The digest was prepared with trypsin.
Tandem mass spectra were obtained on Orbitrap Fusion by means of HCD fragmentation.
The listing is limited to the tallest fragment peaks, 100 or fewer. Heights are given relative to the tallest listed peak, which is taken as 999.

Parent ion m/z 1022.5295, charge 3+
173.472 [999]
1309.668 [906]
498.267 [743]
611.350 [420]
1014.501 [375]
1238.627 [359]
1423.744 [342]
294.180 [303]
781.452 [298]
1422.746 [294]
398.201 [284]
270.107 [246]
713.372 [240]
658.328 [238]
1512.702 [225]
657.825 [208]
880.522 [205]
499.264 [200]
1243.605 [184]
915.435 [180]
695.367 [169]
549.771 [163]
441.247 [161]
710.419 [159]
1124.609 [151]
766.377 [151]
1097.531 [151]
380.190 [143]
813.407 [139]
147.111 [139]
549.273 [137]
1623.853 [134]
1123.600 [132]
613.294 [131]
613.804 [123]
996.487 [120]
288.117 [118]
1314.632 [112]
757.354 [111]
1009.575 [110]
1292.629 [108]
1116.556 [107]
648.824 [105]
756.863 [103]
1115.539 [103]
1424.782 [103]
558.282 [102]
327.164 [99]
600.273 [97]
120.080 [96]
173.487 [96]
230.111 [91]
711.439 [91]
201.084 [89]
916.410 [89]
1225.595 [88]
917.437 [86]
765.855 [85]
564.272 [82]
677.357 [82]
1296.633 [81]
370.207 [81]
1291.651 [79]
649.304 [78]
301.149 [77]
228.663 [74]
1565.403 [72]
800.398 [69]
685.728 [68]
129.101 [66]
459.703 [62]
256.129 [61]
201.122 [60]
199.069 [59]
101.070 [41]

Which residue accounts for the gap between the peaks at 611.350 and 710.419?
The match is valine (V): gap 99.069, residue mass 99.068.

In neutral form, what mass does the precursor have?
The calculation (m/z − 1.00728) × 3 returns 3064.567 Da.

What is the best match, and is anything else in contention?
TGPAATTLSDVTQAESLIADNEVAVIGFFK (0.99)

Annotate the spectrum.
1309.668,y12
498.267,y4
611.350,y5
1014.501,b11
1238.627,y11
1423.744,y13 M+1
294.180,y2
781.452,y7
1422.746,y13
398.201,b5
270.107,internal AES-H2O
713.372,b8
1512.702,b16-H2O
880.522,y8
1243.605,b13
915.435,b10
695.367,b8-H2O
441.247,y3
710.419,y6
1124.609,y10 M+1
1097.531,b12-H2O
380.190,b5-H2O
147.111,y1
1123.600,y10
996.487,b11-H2O
288.117,internal AES
1314.632,b14
1009.575,y9
1292.629,y12-NH3
1115.539,b12
327.164,b4
120.080,Imm-F
230.111,internal TQ
201.084,internal AE
1225.595,b13-H2O
1296.633,b14-H2O
370.207,a5
1291.651,y12-H2O
301.149,internal TQA
800.398,b9
129.101,y1-H2O
256.129,b3
201.122,internal LS
101.070,Imm-Q

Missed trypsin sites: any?
No site was missed.

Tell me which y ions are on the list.
y1, y2, y3, y4, y5, y6, y7, y8, y9, y10, y11, y12 and y13.

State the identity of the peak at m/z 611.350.
You are looking at y5 at m/z 611.350, which corresponds to the last 5 residues (IGFFK), charge 1+.